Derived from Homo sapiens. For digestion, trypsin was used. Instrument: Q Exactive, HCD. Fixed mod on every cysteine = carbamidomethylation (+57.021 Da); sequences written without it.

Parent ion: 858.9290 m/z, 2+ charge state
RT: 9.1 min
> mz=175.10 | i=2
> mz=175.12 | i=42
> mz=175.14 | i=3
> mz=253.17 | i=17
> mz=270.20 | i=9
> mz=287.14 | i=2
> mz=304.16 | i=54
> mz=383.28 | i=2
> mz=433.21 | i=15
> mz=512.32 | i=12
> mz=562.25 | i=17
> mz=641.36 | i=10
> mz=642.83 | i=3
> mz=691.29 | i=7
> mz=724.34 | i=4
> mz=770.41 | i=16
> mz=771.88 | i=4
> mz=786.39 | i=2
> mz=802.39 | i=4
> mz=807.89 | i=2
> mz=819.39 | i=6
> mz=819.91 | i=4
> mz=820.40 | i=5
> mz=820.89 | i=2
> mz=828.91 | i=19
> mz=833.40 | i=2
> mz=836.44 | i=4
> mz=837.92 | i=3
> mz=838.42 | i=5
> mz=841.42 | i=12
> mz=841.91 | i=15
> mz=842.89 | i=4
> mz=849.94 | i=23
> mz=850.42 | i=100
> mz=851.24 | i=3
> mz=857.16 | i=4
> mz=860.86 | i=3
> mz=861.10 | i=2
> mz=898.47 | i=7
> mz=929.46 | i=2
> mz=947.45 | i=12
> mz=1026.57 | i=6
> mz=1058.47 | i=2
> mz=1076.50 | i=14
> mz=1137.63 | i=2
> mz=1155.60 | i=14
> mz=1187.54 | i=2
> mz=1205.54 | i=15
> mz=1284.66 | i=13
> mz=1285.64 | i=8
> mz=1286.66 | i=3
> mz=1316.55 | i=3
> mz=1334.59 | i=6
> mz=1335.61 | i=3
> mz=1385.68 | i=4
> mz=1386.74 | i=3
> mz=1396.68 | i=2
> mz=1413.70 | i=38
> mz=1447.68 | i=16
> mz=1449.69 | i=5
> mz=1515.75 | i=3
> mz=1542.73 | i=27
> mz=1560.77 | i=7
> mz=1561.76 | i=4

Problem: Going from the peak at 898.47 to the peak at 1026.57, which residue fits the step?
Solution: The residue matching the gap of 128.10 is lysine (K), residue mass 128.09.

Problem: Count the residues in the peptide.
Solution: 13 residues long.

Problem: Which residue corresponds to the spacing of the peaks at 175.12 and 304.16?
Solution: The distance between the peaks is 129.04, which fits the residue mass of glutamate (E), 129.04.

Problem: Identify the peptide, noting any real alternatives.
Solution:
1. LRLEEEQKEEEER (near certain)

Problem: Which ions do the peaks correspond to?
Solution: y1 (175.12), b2-NH3 (253.17), b2 (270.20), y2-NH3 (287.14), y2 (304.16), b3 (383.28), y3 (433.21), b4 (512.32), y4 (562.25), b5 (641.36), b10^2 (642.83), y5 (691.29), y11^2 (724.34), b6 (770.41), b12^2 (771.88), y12^2 (802.39), y6 (819.39), precursor-H2O^2 (849.94), precursor-NH3^2 (850.42), b7 (898.47), y7-H2O (929.46), y7 (947.45), b8 (1026.57), y8-H2O (1058.47), y8 (1076.50), b9 (1155.60), y9-H2O (1187.54), y9 (1205.54), b10 (1284.66), y10-H2O (1316.55), y10 (1334.59), b11-NH3 (1396.68), b11 (1413.70), y11 (1447.68), b12 (1542.73)

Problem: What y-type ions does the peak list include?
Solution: y1, y2, y3, y4, y5, y6, y7, y8, y9, y10, y11 and y12.